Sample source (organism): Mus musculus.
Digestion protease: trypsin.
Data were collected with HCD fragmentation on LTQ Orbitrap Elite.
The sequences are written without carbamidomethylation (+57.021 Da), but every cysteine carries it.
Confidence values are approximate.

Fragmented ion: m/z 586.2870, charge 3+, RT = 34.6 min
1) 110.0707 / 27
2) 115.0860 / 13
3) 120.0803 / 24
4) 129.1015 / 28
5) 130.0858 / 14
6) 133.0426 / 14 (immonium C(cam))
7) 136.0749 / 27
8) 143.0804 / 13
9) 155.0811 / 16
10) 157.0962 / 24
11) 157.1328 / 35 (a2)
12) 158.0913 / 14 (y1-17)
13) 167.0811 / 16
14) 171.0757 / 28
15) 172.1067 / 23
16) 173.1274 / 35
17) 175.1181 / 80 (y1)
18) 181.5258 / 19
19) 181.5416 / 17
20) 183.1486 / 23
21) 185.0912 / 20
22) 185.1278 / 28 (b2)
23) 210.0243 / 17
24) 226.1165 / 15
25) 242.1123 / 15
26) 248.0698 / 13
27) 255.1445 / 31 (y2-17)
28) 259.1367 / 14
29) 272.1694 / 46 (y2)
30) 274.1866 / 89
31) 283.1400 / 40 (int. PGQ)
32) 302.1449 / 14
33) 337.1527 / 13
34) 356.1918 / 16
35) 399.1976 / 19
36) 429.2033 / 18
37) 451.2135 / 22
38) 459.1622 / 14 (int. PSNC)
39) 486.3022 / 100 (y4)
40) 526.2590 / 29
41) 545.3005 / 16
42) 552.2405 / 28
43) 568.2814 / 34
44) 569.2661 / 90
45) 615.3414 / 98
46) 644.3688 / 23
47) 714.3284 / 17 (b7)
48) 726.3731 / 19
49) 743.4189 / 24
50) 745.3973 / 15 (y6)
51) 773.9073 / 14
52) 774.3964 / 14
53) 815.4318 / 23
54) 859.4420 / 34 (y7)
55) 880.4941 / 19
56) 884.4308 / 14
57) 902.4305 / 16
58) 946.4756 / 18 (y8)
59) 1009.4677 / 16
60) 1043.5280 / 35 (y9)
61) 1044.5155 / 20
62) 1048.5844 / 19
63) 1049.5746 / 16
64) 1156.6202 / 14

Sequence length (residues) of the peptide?
Residue count: 16.

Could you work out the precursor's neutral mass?
The expression (m/z − 1.00728) × 3 evaluates to 1755.839 Da.

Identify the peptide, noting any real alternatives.
ALSCPGQPSNCVTIPR
Assignment confidence: 0.99